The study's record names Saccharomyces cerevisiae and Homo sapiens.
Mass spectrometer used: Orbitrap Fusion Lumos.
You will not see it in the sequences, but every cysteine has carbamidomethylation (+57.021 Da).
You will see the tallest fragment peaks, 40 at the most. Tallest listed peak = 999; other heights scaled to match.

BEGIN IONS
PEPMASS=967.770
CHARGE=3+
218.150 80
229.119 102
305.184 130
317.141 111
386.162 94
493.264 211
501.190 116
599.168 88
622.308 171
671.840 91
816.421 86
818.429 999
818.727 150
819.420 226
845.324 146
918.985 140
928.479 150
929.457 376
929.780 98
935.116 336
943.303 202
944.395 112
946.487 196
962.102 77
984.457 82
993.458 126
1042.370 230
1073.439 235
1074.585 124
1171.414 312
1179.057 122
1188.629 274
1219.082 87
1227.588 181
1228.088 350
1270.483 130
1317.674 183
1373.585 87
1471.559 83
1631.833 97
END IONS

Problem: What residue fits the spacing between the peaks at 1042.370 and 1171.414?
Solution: With a residue mass of 129.043, glutamate (E) matches the gap of 129.044.

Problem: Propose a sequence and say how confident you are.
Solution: RCS(+79.97)DNTEVEVSNLENKQPVESTSAK
Confidence in the match: near certain, 98%

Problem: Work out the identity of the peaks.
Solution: 218.150 y2 | 229.119 internal EV | 305.184 y3 | 317.141 b2 | 386.162 b3-H3PO4 | 493.264 y5 | 501.190 b4-H3PO4 | 599.168 b4 | 622.308 y6 | 816.421 y15++ | 818.429 y8 | 819.420 y8 isotope | 845.324 b7-H3PO4 | 928.479 y9-H2O | 929.457 y9-NH3 | 935.116 prec-H3PO4+++ | 943.303 b7 | 944.395 b8-H3PO4 | 946.487 y9 | 962.102 prec-NH3+++ | 993.458 b17-H3PO4++ | 1042.370 b8 | 1073.439 b9-H3PO4 | 1074.585 y10 | 1171.414 b9 | 1188.629 y11 | 1270.483 b10 | 1317.674 y12 | 1373.585 b12-H3PO4 | 1471.559 b12 | 1631.833 y15

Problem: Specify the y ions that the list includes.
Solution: y2, y3, y5, y6, y8, y9, y10, y11, y12 and y15.

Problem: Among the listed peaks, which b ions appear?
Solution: b2, b4, b7, b8, b9, b10 and b12.